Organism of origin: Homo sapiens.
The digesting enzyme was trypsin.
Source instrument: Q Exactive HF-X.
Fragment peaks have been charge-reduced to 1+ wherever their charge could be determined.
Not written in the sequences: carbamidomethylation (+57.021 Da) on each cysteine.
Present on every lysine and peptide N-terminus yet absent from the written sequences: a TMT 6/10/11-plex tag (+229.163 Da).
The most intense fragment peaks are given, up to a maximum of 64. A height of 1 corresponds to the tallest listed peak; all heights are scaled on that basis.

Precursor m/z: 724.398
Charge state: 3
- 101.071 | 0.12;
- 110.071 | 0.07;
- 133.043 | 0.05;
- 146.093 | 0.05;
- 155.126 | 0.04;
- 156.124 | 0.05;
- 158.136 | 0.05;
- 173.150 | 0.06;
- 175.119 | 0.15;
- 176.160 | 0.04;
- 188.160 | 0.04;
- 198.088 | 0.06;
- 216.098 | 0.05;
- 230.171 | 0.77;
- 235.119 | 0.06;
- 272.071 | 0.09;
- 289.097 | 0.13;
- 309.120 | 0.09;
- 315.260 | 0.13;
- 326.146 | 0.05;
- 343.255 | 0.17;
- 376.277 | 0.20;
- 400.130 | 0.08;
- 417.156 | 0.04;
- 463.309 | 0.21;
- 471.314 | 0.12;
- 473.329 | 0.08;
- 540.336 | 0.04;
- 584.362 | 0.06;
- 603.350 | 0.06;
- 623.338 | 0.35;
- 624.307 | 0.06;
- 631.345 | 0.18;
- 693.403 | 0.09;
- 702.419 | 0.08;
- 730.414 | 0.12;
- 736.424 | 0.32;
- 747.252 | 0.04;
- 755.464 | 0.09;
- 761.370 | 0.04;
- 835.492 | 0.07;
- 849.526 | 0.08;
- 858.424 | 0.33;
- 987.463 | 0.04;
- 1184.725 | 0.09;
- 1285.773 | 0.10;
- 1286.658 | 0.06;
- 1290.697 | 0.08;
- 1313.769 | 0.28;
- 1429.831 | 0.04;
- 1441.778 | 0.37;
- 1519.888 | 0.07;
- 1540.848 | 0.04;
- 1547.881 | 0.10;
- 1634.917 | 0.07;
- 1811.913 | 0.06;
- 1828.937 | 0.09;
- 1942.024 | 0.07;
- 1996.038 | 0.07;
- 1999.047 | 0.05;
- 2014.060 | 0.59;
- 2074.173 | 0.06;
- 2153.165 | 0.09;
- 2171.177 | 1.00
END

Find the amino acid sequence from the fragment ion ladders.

Precursor m/z 724.398 at 3+ works out to 2170.172 Da neutral mass.

y ions: C-terminus first, starting mass water plus a proton (19.018):
y1 175.119: +156.101 = R
y(n) 624.307: +449.188 = an unresolved gap
y(n) 761.370: +137.063 = H
y(n) 858.424: +97.054 = P
y(n) 987.463: +129.039 = E
y(n) 1441.778: +454.315 = perhaps K(+229.16) + P (order unknown)
y(n) 1540.848: +99.070 = V
y(n) 1828.937: +288.089 = perhaps C(+57.02) + Q (order unknown)
The last y ion falls 342.24 short of MH+, which corresponds to L/I with the terminal +229.16

b ions in order from the N-terminus, measured from a proton (1.007):
b1 343.255: +342.248 = L/I with the terminal +229.16
b2 471.314: +128.059 = Q
b3 631.345: +160.031 = C(+57.02)
b4 730.414: +99.069 = V
b6 1184.725: +454.311 = perhaps K(+229.16) + P (order unknown)
b7 1313.769: +129.044 = E
b9 1547.881: +234.112 = perhaps A + Y, or F + S, or H + P (order unknown)
b10 1634.917: +87.036 = S

The complement of y 175.119 lies 362.15 from b 1634.917: an unresolved gap

So far the sequence reads LQCV[454.311]EPHS[362.15]R, with masses in place of the unread parts. I and L are not distinguished.

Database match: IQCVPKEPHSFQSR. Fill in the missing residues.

PK(+229.16) accounts for the 454.311 gap (calc. 454.311).
FQS accounts for the 362.15 gap (calc. 362.159).
Peptide mass: 2170.172 Da (calculated).

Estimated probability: 99%
Assignments: [(2171.177, "prec"), (230.171, "tag ion"), (1441.778, "y(10)"), (858.424, "y(7)"), (1313.769, "b(7)"), (631.345, "b(3)"), (343.255, "b(1)"), (175.119, "y(1)"), (315.260, "a(1)"), (471.314, "b(2)"), (730.414, "b(4)"), (101.071, "Imm-Q"), (1547.881, "b(9)"), (1285.773, "a(7)"), (1184.725, "b(6)"), (1828.937, "y(13)"), (702.419, "a(4)"), (110.071, "Imm-H"), (1634.917, "b(10)"), (1519.888, "a(9)"), (603.350, "a(3)"), (1811.913, "y(13)-NH3"), (584.362, "int. PKE"), (624.307, "y(5)"), (133.043, "Imm-C(cam)"), (761.370, "y(6)"), (1540.848, "y(11)"), (987.463, "y(8)")]